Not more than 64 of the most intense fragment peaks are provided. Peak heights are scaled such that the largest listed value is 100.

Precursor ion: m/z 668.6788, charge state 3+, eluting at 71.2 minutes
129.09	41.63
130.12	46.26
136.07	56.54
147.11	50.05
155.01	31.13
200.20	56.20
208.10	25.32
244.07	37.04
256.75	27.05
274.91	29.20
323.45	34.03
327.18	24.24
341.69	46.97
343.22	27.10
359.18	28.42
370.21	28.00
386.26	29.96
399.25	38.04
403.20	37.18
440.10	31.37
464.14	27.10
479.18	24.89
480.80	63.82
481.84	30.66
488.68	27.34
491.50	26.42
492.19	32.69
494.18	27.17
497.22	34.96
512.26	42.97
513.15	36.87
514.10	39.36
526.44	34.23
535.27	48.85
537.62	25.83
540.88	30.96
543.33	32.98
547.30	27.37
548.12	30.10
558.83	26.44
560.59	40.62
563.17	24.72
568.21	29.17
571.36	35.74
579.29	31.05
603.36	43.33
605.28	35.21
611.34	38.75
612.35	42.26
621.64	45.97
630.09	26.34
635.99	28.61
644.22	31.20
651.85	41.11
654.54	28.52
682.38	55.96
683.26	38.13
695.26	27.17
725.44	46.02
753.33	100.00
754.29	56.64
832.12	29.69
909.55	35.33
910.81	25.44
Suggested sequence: RNQLVAASS(ph)PQQLQQQK
Probability: 75%
Other candidates: RNQLVAAS(ph)SPQQLQQQK (20%)
Same sequence; the site is what is uncertain.
Matched peaks (best match): 129.09 -> a1 or y1-H2O | 136.07 -> b2++ | 147.11 -> y1 | 200.20 -> b3++ | 256.75 -> b4++ | 341.69 -> b6++ | 386.26 -> y3-NH3 | 399.25 -> b3 | 403.20 -> y3 | 494.18 -> b4-H2O | 512.26 -> b4 | 611.34 -> b5 | 635.99 -> parent-H3PO4+++ | 644.22 -> y5 | 682.38 -> b6 | 753.33 -> b7 | 754.29 -> b7 M+1

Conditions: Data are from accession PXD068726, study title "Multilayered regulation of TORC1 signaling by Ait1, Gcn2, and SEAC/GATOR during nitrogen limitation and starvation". The sample was prepared from Saccharomyces cerevisiae. The study examines how the TORC1 regulators Ait1, Gcn2 and SEAC/GATOR tune TORC1 signalling in budding yeast as cells shift from glutamine to proline medium and then to complete nitrogen starvation. Phosphoproteomics, with total protein measured from the enrichment flow-through, is compared across mutant strains and nitrogen conditions. The proteins had been digested by trypsin. The measurements were made on Orbitrap Fusion Lumos. Fragment m/z values are accurate only to about 0.5.